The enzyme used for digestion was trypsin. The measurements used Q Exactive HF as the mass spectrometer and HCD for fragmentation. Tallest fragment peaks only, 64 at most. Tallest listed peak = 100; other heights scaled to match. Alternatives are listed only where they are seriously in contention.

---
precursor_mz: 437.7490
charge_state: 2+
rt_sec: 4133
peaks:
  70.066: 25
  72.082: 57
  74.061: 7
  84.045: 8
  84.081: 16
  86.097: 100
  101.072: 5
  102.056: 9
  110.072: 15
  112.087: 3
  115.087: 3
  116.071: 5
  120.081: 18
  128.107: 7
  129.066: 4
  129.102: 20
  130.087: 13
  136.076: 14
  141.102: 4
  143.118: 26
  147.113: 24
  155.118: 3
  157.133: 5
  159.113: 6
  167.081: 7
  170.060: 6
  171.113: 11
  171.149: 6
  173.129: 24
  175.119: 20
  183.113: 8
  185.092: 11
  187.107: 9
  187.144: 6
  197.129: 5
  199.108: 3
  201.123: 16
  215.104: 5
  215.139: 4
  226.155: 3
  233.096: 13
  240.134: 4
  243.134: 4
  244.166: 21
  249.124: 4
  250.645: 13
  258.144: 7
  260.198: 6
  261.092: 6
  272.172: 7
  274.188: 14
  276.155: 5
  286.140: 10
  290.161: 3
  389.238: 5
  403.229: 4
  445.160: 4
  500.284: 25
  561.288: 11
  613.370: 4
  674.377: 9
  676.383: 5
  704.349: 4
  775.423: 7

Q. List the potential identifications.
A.
1. VTVADIEK [confident, 98%]

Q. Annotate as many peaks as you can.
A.
y1 147.113
y2 276.155
y3 389.238
y6 674.377
y7 775.423
b2 201.123
y1-H2O 129.102
y1-NH3 130.087
y2-H2O 258.144
b2-H2O 183.113
a2 173.129
VAD internal 286.140
V immonium 72.082
T immonium 74.061
E-H2O immonium 84.045
K-NH3 immonium 84.081
L/I immonium 86.097
E immonium 102.056